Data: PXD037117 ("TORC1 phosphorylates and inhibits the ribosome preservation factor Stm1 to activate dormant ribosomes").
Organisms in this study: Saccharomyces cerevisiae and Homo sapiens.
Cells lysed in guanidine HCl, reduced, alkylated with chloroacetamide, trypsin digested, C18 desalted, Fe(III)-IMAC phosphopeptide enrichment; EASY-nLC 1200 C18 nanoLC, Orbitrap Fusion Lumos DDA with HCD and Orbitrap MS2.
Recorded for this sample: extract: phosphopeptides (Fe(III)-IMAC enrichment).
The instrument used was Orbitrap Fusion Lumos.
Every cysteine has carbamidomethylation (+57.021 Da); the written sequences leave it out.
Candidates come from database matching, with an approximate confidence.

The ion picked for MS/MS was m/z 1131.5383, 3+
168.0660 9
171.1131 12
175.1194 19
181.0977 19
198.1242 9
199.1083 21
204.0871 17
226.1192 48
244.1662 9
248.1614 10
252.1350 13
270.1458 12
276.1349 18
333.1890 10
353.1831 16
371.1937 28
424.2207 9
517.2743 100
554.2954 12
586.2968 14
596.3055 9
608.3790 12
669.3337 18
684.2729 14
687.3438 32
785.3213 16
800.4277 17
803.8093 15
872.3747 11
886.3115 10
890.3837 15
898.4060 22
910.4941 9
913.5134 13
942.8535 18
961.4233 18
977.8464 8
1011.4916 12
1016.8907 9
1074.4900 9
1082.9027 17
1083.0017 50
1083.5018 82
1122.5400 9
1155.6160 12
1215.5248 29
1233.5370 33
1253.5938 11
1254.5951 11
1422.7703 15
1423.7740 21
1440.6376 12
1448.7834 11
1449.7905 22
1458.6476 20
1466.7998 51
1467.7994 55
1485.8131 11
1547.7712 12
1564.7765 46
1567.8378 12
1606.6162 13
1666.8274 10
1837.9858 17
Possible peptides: no reliable match
Neutral mass: 3391.593 Da